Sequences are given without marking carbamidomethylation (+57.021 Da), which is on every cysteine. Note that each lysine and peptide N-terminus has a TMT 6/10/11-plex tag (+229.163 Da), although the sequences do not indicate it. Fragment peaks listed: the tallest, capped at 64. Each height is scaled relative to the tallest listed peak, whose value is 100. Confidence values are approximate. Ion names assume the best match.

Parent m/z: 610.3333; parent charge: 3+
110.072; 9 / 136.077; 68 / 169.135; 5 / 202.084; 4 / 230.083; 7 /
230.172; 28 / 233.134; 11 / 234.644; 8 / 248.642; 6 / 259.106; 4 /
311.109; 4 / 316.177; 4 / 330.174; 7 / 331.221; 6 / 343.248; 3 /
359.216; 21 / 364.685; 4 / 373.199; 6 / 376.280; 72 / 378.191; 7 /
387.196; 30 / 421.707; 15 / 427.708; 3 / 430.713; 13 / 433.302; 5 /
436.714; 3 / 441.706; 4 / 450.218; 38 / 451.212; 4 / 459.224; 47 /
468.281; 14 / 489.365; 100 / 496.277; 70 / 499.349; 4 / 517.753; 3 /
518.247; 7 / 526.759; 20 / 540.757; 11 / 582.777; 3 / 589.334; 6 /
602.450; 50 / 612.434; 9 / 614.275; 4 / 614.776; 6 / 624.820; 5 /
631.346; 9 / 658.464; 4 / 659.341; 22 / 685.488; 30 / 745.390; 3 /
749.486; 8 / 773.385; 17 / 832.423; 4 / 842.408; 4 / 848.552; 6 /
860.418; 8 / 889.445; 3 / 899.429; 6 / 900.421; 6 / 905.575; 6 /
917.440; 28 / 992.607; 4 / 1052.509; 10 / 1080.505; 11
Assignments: 376.280 -> y1, 489.365 -> y2, 602.450 -> y3, 749.486 -> y4, 359.216 -> b1, 496.277 -> b2, 248.642 -> b2^2+, 659.341 -> b3, 330.174 -> b3^2+, 773.385 -> b4, 387.196 -> b4^2+, 860.418 -> b5, 430.713 -> b5^2+, 917.440 -> b6, 459.224 -> b6^2+, 1080.505 -> b7, 540.757 -> b7^2+, 614.275 -> b8^2+, 685.488 -> y4-CH4SO, 848.552 -> y5-CH4SO, 905.575 -> y6-CH4SO, 992.607 -> y7-CH4SO, 378.191 -> b4-H2O^2+, 842.408 -> b5-H2O, 421.707 -> b5-H2O^2+, 899.429 -> b6-H2O, 900.421 -> b6-NH3, 450.218 -> b6-H2O^2+, 331.221 -> a1, 468.281 -> a2, 631.346 -> a3, 745.390 -> a4, 832.423 -> a5, 889.445 -> a6, 1052.509 -> a7, 202.084 -> NS internal, 259.106 -> NSG internal, 311.109 -> YM(ox) internal, 110.072 -> H immonium, 136.077 -> Y immonium, 230.172 -> cleaved tag, 614.776 -> b8^2+ M+1
Ranking:
  EHYNSGYM(ox)ILK [confident, 99%]
Calculated mass: 1827.9595 Da
Mass error: +10.1 ppm
Bond coverage: 10 of 10
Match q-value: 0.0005
Protein match: CRISPR-associated endonuclease Cas1 (cas1, Q24TT9)
Protein positions: 80-90
Neutral mass: 1827.978 Da
Residues whose order the peaks leave open: none

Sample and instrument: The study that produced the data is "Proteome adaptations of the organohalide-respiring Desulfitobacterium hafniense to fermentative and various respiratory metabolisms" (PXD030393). The sample under study is from Desulfitobacterium hafniense DCB-2. Experimental condition: strain: DCB-2; material: cells; extract: OFF-Gel peptide fraction; fraction: 09. The sample was digested using trypsin. Note that the data were acquired on Orbitrap Fusion Lumos with HCD fragmentation.